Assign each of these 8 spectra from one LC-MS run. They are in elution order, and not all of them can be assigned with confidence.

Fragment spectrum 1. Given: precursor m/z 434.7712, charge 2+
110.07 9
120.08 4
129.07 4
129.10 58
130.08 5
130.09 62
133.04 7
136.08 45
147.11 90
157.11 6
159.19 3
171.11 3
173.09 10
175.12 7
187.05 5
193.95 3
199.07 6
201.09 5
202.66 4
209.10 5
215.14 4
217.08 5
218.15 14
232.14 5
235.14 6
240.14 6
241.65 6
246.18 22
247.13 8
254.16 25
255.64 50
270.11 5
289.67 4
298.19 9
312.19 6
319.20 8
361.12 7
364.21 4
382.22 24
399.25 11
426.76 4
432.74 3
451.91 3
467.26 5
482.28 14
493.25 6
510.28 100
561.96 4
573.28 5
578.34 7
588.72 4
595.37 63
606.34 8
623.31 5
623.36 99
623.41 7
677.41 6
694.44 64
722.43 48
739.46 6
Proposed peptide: RPQQLVK
Assignment confidence: strong, 95%
Alternative assignments: none
Elemental formula: C38H69N13O10 | Precursor neutral mass: 867.528 Da | Peptide ends: one end was not made by the enzyme
Fragment matches: y1-H2O (129.10), y1-NH3 (130.09), y1 (147.11), y2 (246.18), b4-NH3²⁺ (247.13), b2 (254.16), b4²⁺ (255.64), b5²⁺ (312.19), b3-H2O (364.21), b3 (382.22), internal PQQL (467.26), a4 (482.28), b4-NH3 (493.25), b4 (510.28), a5 (595.37), b5-NH3 (606.34), b5 (623.36), a6 (694.44), b6 (722.43)

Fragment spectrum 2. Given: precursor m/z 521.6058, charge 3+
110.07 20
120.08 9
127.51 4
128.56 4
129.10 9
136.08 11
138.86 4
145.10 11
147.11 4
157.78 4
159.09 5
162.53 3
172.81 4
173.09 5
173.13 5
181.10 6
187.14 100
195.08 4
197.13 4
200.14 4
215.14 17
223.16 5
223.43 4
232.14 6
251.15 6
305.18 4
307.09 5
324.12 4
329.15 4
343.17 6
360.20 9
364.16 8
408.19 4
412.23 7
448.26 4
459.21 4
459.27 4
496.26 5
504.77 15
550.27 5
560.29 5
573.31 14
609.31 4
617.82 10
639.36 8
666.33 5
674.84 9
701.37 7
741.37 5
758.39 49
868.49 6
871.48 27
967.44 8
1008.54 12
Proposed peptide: no reliable match
Precursor neutral mass: 1561.796 Da

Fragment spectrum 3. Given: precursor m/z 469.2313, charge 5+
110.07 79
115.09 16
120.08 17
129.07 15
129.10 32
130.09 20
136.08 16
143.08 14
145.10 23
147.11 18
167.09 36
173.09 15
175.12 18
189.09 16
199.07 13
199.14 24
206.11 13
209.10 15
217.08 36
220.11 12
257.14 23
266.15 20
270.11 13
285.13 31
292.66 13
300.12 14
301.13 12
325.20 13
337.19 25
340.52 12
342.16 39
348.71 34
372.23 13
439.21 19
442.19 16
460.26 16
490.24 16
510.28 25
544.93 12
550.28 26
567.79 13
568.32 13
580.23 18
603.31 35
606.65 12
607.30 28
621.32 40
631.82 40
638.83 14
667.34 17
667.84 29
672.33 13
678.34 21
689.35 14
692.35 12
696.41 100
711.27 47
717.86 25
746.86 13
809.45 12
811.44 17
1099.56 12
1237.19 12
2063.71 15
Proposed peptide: [Carbamidomethyl]-HFPPAAATDTAADAHDPARPGAK
Assignment confidence: weak, 45%
Alternative assignments: H[Carbamidomethyl]FPPAAATDTAADAHDPARPGAK - very weak, 25%
Too few site-determining ions to place the modification firmly.
Precursor neutral mass: 2341.120 Da
Fragment matches (first sequence): immonium H (110.07), internal AA-CO (115.09), immonium F (120.08), internal GA (129.07), y1-H2O (129.10), y1-NH3 (130.09), internal AA (143.08), internal AT-CO (145.10), y1 (147.11), a1 (167.09), internal AT (173.09), internal TD-CO (189.09), internal TD-H2O (199.07), internal AH (209.10), internal TD (217.08), b3²⁺ (220.11), internal PPA (266.15), internal PAR (325.20), internal PPAA (337.19), y10³⁺ (340.52), b2 (342.16), y7²⁺ (348.71), y4 (372.23), b3 (439.21), y10²⁺ (510.28), y11²⁺ (567.79), y12²⁺ (603.31), b5 (607.30), y13²⁺ (638.83), b6 (678.34), y14²⁺ (689.35), y7 (696.41), y15²⁺ (746.86), y8 (811.44)

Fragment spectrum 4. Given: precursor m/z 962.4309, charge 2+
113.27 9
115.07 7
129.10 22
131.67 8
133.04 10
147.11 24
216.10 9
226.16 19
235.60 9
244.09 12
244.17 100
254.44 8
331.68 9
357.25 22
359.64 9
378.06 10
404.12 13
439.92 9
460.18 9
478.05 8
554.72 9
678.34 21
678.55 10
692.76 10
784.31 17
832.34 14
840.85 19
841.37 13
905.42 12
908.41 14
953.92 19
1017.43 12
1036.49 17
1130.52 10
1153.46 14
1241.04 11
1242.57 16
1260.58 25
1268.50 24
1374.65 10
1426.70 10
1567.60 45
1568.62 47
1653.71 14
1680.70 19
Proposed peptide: NEC[Carbamidomethyl]FLSHKDDSPDLPK + a sodium ion in place of a proton (+21.982 Da) (site open)
Assignment confidence: strong, 90%
Alternative assignments: none
Taxon: Bos taurus | Precursor neutral mass: 1922.847 Da
Fragment matches: y1-H2O (129.10), immonium C(cam) (133.04), y1 (147.11), a2 (216.10), y2-H2O (226.16), b2 (244.09), y2 (244.17), y3 (357.25), b3 (404.12), b13²⁺ (784.31), b14-NH3²⁺ (832.34), b14²⁺ (840.85), precursor-NH3²⁺ (953.92), y9 (1036.49), b9 (1153.46), y11-H2O (1242.57), y11 (1260.58), b10 (1268.50), b13 (1567.60), b13 isotope (1568.62), b14 (1680.70)

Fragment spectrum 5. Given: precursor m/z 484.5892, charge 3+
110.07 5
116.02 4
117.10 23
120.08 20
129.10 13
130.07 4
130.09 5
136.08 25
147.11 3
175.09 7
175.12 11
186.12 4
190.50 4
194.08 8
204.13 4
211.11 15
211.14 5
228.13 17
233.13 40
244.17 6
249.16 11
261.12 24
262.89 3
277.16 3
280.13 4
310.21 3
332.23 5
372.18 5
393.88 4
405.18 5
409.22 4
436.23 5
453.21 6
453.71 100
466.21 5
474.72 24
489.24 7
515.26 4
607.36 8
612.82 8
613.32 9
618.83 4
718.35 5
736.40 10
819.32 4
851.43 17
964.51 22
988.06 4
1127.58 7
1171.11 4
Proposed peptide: VQPYLDEFQK[Carbamidomethyl]K
Assignment confidence: moderate, 75%
Alternative assignments: none
Precursor neutral mass: 1450.746 Da
Fragment matches: immonium F (120.08), y1-H2O (129.10), y1-NH3 (130.09), immonium Y (136.08), y1 (147.11), b2-NH3 (211.11), b2 (228.13), y2 (332.23), internal PYLD (489.24), y4 (607.36), y9²⁺ (612.82), y9²⁺ isotope (613.32), y5 (736.40), y6 (851.43), y7 (964.51), y8 (1127.58)

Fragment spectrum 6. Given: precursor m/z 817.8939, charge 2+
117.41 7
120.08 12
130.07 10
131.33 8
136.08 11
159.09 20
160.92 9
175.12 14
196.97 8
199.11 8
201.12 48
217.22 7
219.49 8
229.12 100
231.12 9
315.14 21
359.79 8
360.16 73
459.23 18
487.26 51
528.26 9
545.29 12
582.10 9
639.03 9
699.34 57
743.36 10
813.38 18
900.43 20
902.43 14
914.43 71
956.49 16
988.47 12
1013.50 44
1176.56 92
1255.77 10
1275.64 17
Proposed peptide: DLMVYVTNPDGSPAR
Assignment confidence: very strong, 99%
Alternative assignments: none
Elemental formula: C70H111N19O24S | Taxon: Bos taurus | Precursor neutral mass: 1633.773 Da | Peptide ends: one end was not made by the enzyme
Fragment matches: immonium Y (136.08), y1 (175.12), a2 (201.12), b2 (229.12), internal MV (231.12), b3 (360.16), b4 (459.23), y5 (487.26), y7 (699.34), y8 (813.38), y9 (914.43), y10 (1013.50), y11 (1176.56), y12 (1275.64)

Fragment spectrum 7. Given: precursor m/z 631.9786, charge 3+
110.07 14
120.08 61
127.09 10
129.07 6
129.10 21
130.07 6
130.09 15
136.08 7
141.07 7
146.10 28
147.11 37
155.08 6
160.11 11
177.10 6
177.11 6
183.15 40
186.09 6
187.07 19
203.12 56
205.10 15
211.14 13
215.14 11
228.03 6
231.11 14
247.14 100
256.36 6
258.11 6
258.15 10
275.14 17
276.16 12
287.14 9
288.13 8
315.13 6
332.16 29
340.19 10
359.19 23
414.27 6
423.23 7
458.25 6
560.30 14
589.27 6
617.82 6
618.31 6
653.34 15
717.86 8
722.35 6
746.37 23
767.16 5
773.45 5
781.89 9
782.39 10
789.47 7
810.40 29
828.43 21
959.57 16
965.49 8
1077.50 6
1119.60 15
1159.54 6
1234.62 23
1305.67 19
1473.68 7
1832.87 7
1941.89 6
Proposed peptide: [Delta:H(2)C(2)]-TFGAGEADC[Carbamidomethyl]GLRPLFEK
Assignment confidence: moderate, 80%
Alternative assignments: none
Precursor neutral mass: 1892.914 Da
Fragment matches: immonium F (120.08), internal GA (129.07), y1-H2O (129.10), y1-NH3 (130.09), y1 (147.11), internal FG-CO (177.10), internal PL-CO (183.15), internal GAG (186.09), internal GE (187.07), internal FG (205.10), internal PL (211.14), a2 (247.14), internal AGE (258.11), y2-H2O (258.15), b2 (275.14), y2 (276.16), internal GAGE (315.13), b3 (332.16), y3 (423.23), y9²⁺ (560.30), b6 (589.27), y10²⁺ (617.82), y10²⁺ isotope (618.31), y11²⁺ (653.34), y12²⁺ (717.86), y13²⁺ (746.37), y14²⁺ (781.89), y14²⁺ isotope (782.39), y6 (789.47), y15²⁺ (810.40), y8 (959.57), y9 (1119.60), y10 (1234.62), y11 (1305.67)

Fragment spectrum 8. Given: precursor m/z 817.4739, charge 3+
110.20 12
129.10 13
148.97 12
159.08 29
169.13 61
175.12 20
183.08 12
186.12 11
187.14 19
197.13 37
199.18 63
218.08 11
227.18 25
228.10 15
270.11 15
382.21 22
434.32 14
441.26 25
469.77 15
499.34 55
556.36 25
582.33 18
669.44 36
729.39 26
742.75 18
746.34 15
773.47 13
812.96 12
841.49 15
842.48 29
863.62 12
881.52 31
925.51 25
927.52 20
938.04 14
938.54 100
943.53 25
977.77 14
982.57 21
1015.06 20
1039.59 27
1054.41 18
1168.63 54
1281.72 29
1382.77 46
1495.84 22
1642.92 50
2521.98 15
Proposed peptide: LLPVGQTVFITIETPD[Carbamidomethyl]GIPVKR
Assignment confidence: moderate, 75%
Alternative assignments: none
Precursor neutral mass: 2449.400 Da
Fragment matches: internal PV-CO (169.13), y1 (175.12), internal PV (197.13), a2 (199.18), b2 (227.18), internal PD[Carbamidomethyl] (270.11), internal PVGQ (382.21), y8²⁺ (469.77), y4 (499.34), internal PVGQTV (582.33), y6 (669.44), y14-H2O²⁺ (812.96), y7 (841.49), y8 (938.54), y9 (1039.59), y10 (1168.63), y11 (1281.72), y12 (1382.77), y13 (1495.84), y14 (1642.92)

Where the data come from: Organism(s): Homo sapiens. Cleavage enzyme: trypsin. Data acquired on Q Exactive.